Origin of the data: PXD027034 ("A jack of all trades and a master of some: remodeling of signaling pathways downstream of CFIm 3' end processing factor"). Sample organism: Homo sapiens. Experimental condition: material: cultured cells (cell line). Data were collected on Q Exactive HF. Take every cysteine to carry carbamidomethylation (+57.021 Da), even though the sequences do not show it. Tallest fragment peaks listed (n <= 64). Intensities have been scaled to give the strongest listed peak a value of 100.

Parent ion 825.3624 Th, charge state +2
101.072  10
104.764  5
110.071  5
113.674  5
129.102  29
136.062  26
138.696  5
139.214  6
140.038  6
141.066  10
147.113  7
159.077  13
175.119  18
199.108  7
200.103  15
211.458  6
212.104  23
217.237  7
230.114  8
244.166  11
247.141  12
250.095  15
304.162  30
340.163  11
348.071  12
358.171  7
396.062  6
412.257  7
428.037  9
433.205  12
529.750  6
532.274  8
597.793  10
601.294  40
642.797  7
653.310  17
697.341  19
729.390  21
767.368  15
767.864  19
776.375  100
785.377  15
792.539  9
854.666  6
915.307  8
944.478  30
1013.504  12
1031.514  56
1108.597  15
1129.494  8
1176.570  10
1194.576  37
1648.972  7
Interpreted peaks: Imm-Q = 101.07, b2-H2O = 141.07, b2 = 159.08, y1 = 175.12, AQ internal = 200.10, b3-H2O = 212.10, b3 = 230.11, y2 = 304.16, b4-H2O = 340.16, b4 = 358.17, y3 = 433.21, y4 = 532.27, y10-H3PO4++ = 597.79, y5-H3PO4 = 601.29, y12-H3PO4++ = 697.34, y6-H3PO4 = 729.39, p-H3PO4++ = 776.38, y8-H3PO4 = 944.48, y9-H3PO4 = 1031.51, y9 = 1129.49, y10-H3PO4 = 1194.58
Hits:
- GTAQYSSQKS(ph)VEER (almost certain)
Chemical formula: C64H105N20O29P
Precursor mass error: +0.5 ppm
Explained intensity: 59%
Bond coverage: 8 of 13
From protein: Plakophilin-2 (PKP2, Q99959)
Location: 126-139
Species: Homo sapiens
Order taken from the database: G1-T2, S6-S10